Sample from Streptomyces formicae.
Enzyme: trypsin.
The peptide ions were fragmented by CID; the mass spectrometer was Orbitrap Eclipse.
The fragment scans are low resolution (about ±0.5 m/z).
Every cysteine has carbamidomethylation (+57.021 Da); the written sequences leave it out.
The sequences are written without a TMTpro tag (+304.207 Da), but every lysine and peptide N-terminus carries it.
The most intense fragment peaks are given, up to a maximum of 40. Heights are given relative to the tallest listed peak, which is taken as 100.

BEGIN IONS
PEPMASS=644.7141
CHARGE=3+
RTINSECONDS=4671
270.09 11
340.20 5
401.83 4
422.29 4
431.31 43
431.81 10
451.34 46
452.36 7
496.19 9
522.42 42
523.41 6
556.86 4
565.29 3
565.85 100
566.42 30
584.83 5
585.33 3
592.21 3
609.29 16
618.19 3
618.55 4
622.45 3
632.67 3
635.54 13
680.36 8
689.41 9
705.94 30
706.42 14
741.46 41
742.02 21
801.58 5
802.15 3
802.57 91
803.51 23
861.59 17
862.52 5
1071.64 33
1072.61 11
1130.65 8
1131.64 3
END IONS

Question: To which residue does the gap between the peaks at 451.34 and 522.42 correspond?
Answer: A gap of 71.08 fits alanine (A), residue mass 71.04.

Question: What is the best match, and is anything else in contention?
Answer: IAEALPGDPELAK
How sure: 0.99

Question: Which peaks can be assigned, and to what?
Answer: 565.85 y8++, 802.57 b5, 451.34 y1, 431.31 y5++, 522.42 y2, 741.46 b12++, 1071.64 b8, 705.94 b11++, 803.51 b5 isotope, 861.59 y5, 635.54 y3, 1072.61 b8 isotope, 689.41 b4, 1130.65 y8, 452.36 y1 isotope, 523.41 y2 isotope, 862.52 y5 isotope, 584.83 b9++, 401.83 b5++, 556.86 y8-H2O++, 1131.64 y8 isotope, 622.45 y9++

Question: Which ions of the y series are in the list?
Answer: y1, y2, y3, y5, y8 and y9.

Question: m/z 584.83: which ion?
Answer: m/z 584.83 is labelled b9++, which refers to the first 9 residues (IAEALPGDP), charge 2+.

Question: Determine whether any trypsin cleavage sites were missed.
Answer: No.

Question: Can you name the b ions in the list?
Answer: b4, b5, b8, b9, b11 and b12.